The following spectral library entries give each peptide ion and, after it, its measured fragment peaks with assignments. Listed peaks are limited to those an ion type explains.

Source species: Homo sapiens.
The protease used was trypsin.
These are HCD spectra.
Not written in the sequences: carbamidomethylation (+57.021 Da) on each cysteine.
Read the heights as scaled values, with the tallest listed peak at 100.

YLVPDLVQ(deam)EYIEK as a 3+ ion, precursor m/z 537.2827
[129.102, 8] "y1-H2O+" / [136.075, 38] "Y immonium" / [147.112, 12] "y1+" / [213.086, 33] "int PD" / [249.159, 36] "a2+" / [258.144, 24] "y2-H2O+" /
[259.092, 14] "int Q(deam)E" / [276.155, 28] "y2+" / [277.154, 53] "b2+" / [312.154, 9] "int VPD" / [326.170, 40] "int PDL" / [376.221, 21] "b3+" /
[389.238, 21] "y3+" / [404.143, 10] "int Q(deam)EY-H2O" / [422.154, 17] "int Q(deam)EY" / [425.238, 10] "int LVPD" / [552.302, 27] "y4+" / [588.303, 16] "b5+" /
[673.390, 15] "a6+" / [681.344, 29] "y5+" / [701.385, 34] "b6+" / [792.374, 21] "y6-H2O+" / [810.385, 100] "y6+" / [909.456, 17] "y7+"
Probability correct: 99%

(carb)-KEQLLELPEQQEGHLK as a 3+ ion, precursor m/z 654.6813
[101.072, 28] "Q immonium" / [102.055, 20] "E immonium" / [129.103, 17] "y1-H2O+" / [130.087, 13] "y1-NH3+" / [147.113, 24] "y1+" / [199.108, 17] "int PE-CO" /
[215.139, 18] "int LE-CO" / [227.103, 26] "int PE" / [243.134, 28] "int LE" / [260.197, 12] "y2+" / [284.124, 20] "b2-NH3+" / [355.161, 12] "int PEQ" /
[356.218, 16] "int LLE" / [412.183, 18] "b3-NH3+" / [429.210, 14] "b3+" / [454.278, 14] "y4+" / [524.759, 14] "y9-NH3++" / [525.265, 16] "b4-NH3+" /
[533.271, 95] "y9++" / [542.294, 19] "b4+" / [583.321, 16] "y5+" / [589.812, 22] "y10++" / [711.379, 22] "y6+" / [767.396, 15] "b6-NH3+" /
[784.422, 21] "b6+" / [822.417, 15] "y7-NH3+" / [839.438, 22] "y7+" / [968.479, 19] "y8+" / [1065.534, 100] "y9+" / [1178.616, 12] "y10+"
Probability correct: 99%

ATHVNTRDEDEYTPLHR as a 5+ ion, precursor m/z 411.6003
[110.072, 10] "H immonium" / [136.076, 48] "Y immonium" / [175.119, 14] "y1+" / [237.123, 14] "int YT-CO" / [239.113, 12] "int TH" / [261.662, 14] "y4++" /
[265.119, 12] "int YT" / [292.142, 2] "b3-H2O+" / [310.152, 9] "b3+" / [312.179, 28] "y2+" / [409.219, 2] "b4+" / [425.262, 18] "y3+" /
[522.316, 100] "y4+" / [570.259, 10] "b10++" / [623.362, 9] "y5+" / [634.782, 2] "b11++"
Probability correct: 99%

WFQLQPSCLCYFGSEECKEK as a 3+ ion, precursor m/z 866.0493
[101.071, 34] "Q immonium" / [120.081, 21] "F immonium" / [129.102, 11] "y1-H2O+" / [133.043, 11] "C(cam) immonium" / [136.076, 24] "Y immonium" / [159.092, 42] "W immonium" /
[242.150, 20] "int QL" / [276.132, 17] "int FQ" / [289.133, 37] "int CK" / [306.160, 51] "a2+" / [327.112, 10] "int PSC-H2O" / [334.155, 33] "b2+" /
[345.122, 8] "int PSC" / [370.209, 14] "int QLQ" / [389.218, 9] "int FQL" / [445.187, 17] "b3-NH3+" / [462.214, 44] "b3+" / [558.269, 9] "b4-NH3+" /
[564.281, 14] "y4+" / [575.296, 17] "b4+" / [686.331, 12] "b5-NH3+" / [693.322, 10] "y5+" / [703.358, 14] "b5+" / [909.394, 10] "y7+" /
[947.394, 100] "y15++" / [966.418, 43] "y8+" / [1002.425, 16] "y16-H2O++" / [1002.916, 39] "y16-NH3++" / [1067.964, 13] "y17++" / [1113.489, 33] "y9+" /
[1123.485, 19] "y18-NH3++" / [1276.552, 22] "y10+" / [1436.579, 16] "y11+" / [1893.789, 13] "y15+"
Probability correct: 99%